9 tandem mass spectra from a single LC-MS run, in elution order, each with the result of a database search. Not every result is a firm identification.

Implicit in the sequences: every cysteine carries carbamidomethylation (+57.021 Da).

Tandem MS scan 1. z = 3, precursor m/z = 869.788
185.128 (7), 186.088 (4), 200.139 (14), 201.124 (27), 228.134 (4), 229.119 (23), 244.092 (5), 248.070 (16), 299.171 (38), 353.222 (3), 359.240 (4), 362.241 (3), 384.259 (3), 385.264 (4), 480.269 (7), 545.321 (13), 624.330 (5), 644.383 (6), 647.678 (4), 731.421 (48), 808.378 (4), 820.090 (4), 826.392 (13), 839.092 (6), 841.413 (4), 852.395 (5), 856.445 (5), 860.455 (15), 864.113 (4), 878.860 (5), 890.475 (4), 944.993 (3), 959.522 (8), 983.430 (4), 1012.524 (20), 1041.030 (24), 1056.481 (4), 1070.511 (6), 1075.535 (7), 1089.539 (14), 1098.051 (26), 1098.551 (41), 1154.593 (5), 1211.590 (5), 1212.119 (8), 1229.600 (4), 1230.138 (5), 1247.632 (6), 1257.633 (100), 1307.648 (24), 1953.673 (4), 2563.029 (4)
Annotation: 362.241 = y3, 624.330 = y5, 1307.648 = y12, 1012.524 = y19++, 1041.030 = y20++, 1098.051 = y21++, 1154.593 = y22++, 185.128 = b2, 299.171 = b3, 1089.539 = y21-NH3++, 1098.551 = y21++ iso1
Peptide candidates:
1. IANINGPFVSTGKPSPSSIDFDSKK at M+1 [0.75]
2. IANIN[+0.9840]GPFVSTGKPSPSSIDFDSKK [0.15]

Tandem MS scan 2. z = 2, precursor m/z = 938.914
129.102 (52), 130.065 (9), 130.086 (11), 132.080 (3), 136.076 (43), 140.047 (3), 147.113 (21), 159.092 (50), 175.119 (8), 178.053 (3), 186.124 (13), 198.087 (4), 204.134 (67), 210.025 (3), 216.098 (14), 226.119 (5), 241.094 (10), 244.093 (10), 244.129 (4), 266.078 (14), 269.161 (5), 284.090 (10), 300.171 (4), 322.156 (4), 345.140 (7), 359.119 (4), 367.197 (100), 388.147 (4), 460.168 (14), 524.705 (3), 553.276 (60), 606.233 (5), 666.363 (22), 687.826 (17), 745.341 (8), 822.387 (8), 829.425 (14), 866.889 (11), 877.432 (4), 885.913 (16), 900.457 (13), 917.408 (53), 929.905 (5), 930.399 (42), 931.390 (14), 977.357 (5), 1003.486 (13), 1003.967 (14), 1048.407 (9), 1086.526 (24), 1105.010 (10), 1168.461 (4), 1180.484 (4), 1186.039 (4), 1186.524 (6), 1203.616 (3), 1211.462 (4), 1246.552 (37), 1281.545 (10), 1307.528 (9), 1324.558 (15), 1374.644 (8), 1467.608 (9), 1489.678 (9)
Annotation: 147.113 = y1, 204.134 = y2, 367.197 = y3, 553.276 = y4, 666.363 = y5, 829.425 = y6, 900.457 = y7, 1086.526 = y9, 1246.552 = y10, 1374.644 = y11, 687.826 = y11++, 1489.678 = y12, 745.341 = y12++, 866.889 = y14++, 388.147 = b3, 977.357 = b8, 1048.407 = b9, 524.705 = b9++, 1211.462 = b10, 606.233 = b10++, 1324.558 = b11, 129.102 = y1-H2O, 130.086 = y1-NH3, 186.124 = y2-H2O, 241.094 = b2-H2O, 1307.528 = b11-NH3, 929.905 = precursor-H2O++, 930.399 = precursor-NH3++, 216.098 = NE-CO internal, 244.093 = NE internal, 244.129 = DK internal, 300.171 = LW internal, 359.119 = NED internal, 136.076 = imm. Y, 159.092 = imm. W
Peptide candidates:
1. [+43.0058]-TNEDKCGEAYLWYGK [0.75]

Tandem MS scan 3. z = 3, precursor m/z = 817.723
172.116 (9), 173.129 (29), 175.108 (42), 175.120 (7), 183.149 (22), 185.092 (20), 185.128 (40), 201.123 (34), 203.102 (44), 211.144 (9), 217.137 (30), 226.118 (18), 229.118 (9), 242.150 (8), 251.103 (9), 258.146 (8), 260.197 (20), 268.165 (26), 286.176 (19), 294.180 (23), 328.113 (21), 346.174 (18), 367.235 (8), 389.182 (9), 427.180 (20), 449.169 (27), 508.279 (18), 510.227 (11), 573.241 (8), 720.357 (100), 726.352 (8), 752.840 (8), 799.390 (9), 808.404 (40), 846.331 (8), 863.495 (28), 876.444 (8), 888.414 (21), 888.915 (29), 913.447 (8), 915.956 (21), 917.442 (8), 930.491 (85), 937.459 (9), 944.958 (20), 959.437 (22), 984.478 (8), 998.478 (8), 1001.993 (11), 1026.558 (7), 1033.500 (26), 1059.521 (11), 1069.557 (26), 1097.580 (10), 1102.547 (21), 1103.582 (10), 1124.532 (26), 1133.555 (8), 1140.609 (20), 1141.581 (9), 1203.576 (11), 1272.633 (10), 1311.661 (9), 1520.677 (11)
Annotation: 294.180 = y2, 508.279 = y4, 720.357 = y6, 930.491 = y8, 1102.547 = y10, 1203.576 = y11, 888.414 = y16++, 944.958 = y17++, 1124.532 = y20++, 203.102 = b2, 449.169 = b4, 1520.677 = b14, 185.092 = b2-H2O, 175.108 = a2, 258.146 = ISG internal, 328.113 = PDD internal, 427.180 = PDDV internal, 888.915 = y16++ iso1
Peptide candidates:
1. TTMDLISGHYQTGDPLPDDVFK at M+1 [0.90]
Modifications: none

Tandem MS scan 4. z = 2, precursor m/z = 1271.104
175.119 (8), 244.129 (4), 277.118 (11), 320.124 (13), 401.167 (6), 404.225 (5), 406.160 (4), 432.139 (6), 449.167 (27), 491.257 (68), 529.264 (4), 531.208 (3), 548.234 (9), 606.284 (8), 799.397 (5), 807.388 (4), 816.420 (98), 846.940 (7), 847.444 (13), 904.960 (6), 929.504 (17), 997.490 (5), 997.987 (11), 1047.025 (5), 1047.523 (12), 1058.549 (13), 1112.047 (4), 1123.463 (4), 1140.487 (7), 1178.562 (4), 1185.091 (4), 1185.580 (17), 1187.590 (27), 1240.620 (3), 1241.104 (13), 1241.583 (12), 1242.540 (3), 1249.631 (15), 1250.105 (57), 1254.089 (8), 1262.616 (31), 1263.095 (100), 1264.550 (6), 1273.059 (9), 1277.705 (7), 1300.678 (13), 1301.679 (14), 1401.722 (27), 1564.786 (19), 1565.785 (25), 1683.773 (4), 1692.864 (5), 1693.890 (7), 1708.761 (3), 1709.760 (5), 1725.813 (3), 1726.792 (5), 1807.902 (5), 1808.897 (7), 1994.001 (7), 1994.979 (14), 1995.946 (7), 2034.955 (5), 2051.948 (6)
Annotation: 175.119 = y1, 404.225 = y4, 491.257 = y5, 606.284 = y6, 816.420 = y8, 929.504 = y9, 1058.549 = y10, 1187.590 = y11, 1300.678 = y12, 1401.722 = y13, 1564.786 = y14, 846.940 = y15++, 1807.902 = y16, 997.490 = y18++, 1047.025 = y19++, 320.124 = b2, 449.167 = b3, 548.234 = b4, 1140.487 = b9, 799.397 = y8-NH3, 1123.463 = b9-NH3, 1708.761 = b14-NH3, 244.129 = DK internal, 277.118 = FE internal, 401.167 = VGED internal, 847.444 = y15++ iso1, 997.987 = y18++ iso1, 1047.523 = y19++ iso1, 1301.679 = y12 iso1, 1565.785 = y14 iso1, 1709.760 = b14-NH3 iso1, 1808.897 = y16 iso1
Peptide candidates:
1. [+43.0058]-EFEVGEDKYTIEEIPLDSGATR [0.90]
Modifications: carbamylation on the N-terminus

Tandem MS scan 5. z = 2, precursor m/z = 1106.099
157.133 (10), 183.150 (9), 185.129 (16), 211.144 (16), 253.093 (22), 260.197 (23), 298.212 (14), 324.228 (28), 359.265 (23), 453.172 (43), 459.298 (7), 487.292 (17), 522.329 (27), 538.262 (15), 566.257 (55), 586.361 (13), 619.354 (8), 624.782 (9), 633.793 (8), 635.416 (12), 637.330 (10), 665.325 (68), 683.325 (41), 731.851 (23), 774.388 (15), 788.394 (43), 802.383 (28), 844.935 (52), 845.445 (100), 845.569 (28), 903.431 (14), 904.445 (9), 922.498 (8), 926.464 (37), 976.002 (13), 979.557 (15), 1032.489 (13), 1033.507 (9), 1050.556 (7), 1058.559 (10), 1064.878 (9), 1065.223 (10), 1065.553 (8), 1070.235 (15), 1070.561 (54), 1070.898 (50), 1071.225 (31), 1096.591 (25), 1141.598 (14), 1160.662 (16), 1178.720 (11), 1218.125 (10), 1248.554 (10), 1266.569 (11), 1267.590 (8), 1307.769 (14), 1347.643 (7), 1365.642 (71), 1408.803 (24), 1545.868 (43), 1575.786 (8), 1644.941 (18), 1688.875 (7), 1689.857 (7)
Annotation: 260.197 = y2, 359.265 = y3, 522.329 = y4, 635.416 = y5, 1178.720 = y10, 1307.769 = y11, 1408.803 = y12, 1545.868 = y13, 1644.941 = y14, 979.557 = y17++, 253.093 = b2, 453.172 = b4, 566.257 = b5, 665.325 = b6, 802.383 = b7, 903.431 = b8, 1266.569 = b11, 633.793 = b11++, 1365.642 = b12, 683.325 = b12++, 731.851 = b13++, 1575.786 = b14, 788.394 = b14++, 1688.875 = b15, 844.935 = b15++, 926.464 = b16++, 976.002 = b17++, 1248.554 = b11-H2O, 624.782 = b11-H2O++, 1347.643 = b12-H2O, 538.262 = a5, 637.330 = a6, 774.388 = a7, 1096.591 = precursor-H2O++, 183.150 = PI-CO internal, 211.144 = PI internal, 324.228 = PIL internal, 487.292 = PILY internal, 586.361 = PILYV internal, 845.445 = b15++ iso1
Peptide candidates:
1. HDAEIVHTESFVPILYVLK at M+1 [0.99]
Modifications: none

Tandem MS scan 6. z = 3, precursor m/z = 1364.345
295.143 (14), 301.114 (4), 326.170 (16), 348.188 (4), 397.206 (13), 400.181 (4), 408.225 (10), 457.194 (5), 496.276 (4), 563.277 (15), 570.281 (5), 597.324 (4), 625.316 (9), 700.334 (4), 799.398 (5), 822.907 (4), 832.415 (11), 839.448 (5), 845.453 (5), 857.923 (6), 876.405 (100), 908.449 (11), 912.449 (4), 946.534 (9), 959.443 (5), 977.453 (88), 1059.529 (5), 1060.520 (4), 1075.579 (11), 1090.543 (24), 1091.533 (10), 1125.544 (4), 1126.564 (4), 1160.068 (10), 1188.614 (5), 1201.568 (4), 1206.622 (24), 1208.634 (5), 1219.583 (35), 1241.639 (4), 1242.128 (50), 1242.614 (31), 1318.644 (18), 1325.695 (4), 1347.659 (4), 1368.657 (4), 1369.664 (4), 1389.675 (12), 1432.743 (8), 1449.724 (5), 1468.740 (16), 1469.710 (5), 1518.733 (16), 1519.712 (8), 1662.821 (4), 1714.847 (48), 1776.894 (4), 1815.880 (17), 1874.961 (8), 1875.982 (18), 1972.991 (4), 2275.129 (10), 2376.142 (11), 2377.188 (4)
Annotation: 348.188 = y3, 563.277 = y5, 876.405 = y8, 977.453 = y9, 1090.543 = y10, 1219.583 = y11, 1318.644 = y12, 1389.675 = y13, 1518.733 = y14, 1714.847 = y16, 857.923 = y16++, 1815.880 = y17, 908.449 = y17++, 295.143 = b2, 408.225 = b3, 946.534 = b8, 1075.579 = b9, 1206.622 = b10, 1432.743 = b12, 1662.821 = b14, 1874.961 = b16, 1059.529 = b18++, 959.443 = y9-H2O, 1201.568 = y11-H2O, 1188.614 = b10-H2O, 822.907 = b14-H2O++, 301.114 = NEG internal, 326.170 = PVE internal, 397.206 = PVEA internal, 400.181 = VNEG internal, 457.194 = PETE internal, 496.276 = PVEAV internal, 570.281 = PETEL internal, 625.316 = PVEAVE internal
Peptide candidates:
1. FFIVDKPVEMPETELVNEGVTPVEAVEITPSESQNSK at M+2 [0.65]
2. FFIVDKPVEMPETELVN[+0.9840]EGVTPVEAVEITPSESQNSK at M+1 [0.35]

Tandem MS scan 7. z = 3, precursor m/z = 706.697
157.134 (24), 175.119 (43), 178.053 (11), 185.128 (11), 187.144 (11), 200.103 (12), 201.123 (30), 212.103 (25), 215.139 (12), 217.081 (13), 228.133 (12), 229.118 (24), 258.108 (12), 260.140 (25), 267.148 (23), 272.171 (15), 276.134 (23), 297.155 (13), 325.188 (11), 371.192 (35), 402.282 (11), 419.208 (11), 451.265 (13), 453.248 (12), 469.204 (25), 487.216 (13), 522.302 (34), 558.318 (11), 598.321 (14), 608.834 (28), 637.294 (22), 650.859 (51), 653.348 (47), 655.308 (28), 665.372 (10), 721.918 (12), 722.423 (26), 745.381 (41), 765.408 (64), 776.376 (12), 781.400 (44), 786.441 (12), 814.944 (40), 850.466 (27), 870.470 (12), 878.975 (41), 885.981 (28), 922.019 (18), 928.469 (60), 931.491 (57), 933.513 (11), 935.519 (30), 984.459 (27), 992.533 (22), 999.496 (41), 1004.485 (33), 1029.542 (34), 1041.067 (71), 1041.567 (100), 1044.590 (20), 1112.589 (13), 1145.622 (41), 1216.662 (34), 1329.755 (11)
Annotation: 175.119 = y1, 451.265 = y3, 522.302 = y4, 653.348 = y5, 781.400 = y6, 928.469 = y7, 1112.589 = y9, 598.321 = b6, 745.381 = b7, 1004.485 = b9
Peptide candidates:
1. KVSPDAFMQLAFQMAIYR at M+2 [0.99]
Modifications: none

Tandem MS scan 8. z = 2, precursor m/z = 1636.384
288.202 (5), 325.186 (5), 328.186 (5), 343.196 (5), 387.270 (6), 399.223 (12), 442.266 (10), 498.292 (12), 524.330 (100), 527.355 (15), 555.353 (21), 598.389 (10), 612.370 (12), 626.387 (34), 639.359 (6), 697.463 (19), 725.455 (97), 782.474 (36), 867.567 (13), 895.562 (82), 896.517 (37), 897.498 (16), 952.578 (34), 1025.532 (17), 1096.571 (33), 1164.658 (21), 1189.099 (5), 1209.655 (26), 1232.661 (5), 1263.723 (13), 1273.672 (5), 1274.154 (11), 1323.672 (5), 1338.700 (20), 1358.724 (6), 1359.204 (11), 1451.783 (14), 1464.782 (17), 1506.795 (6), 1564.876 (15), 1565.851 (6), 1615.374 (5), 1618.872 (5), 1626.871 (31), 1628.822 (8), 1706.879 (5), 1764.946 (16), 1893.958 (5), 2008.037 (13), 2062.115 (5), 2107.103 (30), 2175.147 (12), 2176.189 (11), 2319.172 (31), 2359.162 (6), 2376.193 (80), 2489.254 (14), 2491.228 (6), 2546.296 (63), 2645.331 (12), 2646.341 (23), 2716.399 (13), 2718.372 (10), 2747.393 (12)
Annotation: 288.202 = y2, 387.270 = y3, 524.330 = y4, 639.359 = y5, 1096.571 = y20++, 1189.099 = y22++, 1274.154 = y24++, 2646.341 = y25, 1323.672 = y25++, 1359.204 = y26++, 343.196 = b3, 442.266 = b4, 555.353 = b5, 626.387 = b6, 725.455 = b7, 782.474 = b8, 895.562 = b9, 952.578 = b10, 2359.162 = y22-H2O, 325.186 = b3-H2O, 527.355 = a5, 598.389 = a6, 697.463 = a7, 867.567 = a9, 328.186 = DVI internal, 399.223 = DVIA internal
Peptide candidates:
1. KVDVIAVGIGQDVNEAELLEIAEGGLDHVIR [0.40]

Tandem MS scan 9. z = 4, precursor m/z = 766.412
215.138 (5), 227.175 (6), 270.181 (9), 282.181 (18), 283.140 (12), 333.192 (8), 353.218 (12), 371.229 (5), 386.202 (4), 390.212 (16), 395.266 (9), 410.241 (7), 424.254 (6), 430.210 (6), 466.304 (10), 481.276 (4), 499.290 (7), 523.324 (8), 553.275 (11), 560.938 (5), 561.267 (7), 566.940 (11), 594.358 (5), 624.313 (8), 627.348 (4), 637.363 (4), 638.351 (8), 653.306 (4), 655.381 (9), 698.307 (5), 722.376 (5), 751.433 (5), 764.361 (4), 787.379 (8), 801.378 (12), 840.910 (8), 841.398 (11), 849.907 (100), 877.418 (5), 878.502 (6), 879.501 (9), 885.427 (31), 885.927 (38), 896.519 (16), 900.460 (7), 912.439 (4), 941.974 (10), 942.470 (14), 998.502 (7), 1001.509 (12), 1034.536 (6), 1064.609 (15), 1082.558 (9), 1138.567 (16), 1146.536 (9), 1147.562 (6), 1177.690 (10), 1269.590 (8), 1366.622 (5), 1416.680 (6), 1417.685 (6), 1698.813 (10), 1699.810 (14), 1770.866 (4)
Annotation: 333.192 = y2, 390.212 = y3, 553.275 = y4, 624.313 = y5, 787.379 = y6, 900.460 = y7, 1001.509 = y8, 1138.567 = y9, 1416.680 = y11, 801.378 = y13++, 1698.813 = y14, 849.907 = y14++, 566.940 = y14+++, 885.427 = y15++, 941.974 = y16++, 998.502 = y17++, 1082.558 = y19++, 270.181 = b3, 371.229 = b4, 655.381 = b7, 896.519 = b10, 1064.609 = b12, 1177.690 = b13, 561.267 = y9-NH3++, 764.361 = y12-NH3++, 840.910 = y14-H2O++, 841.398 = y14-NH3++, 353.218 = b4-H2O, 424.254 = b5-H2O, 637.363 = b7-H2O, 638.351 = b7-NH3, 751.433 = b8-NH3, 878.502 = b10-H2O, 879.501 = b10-NH3, 215.138 = LT internal, 227.175 = LL internal, 282.181 = PAL internal, 283.140 = PGQ internal, 386.202 = TANV internal, 395.266 = PALL internal, 430.210 = PGQF internal, 466.304 = PALLA internal, 698.307 = PGQFMH internal, 885.927 = y15++ iso1, 942.470 = y16++ iso1, 1417.685 = y11 iso1, 1699.810 = y14 iso1
Peptide candidates:
1. GVLTANVLGAPALLAPGQFMHTLYAYGWK at M+3 [0.99]
Modifications: none

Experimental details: organism=Nematostella vectensis. Protein cleavage by trypsin. MS/MS on Q Exactive, fragmentation by HCD.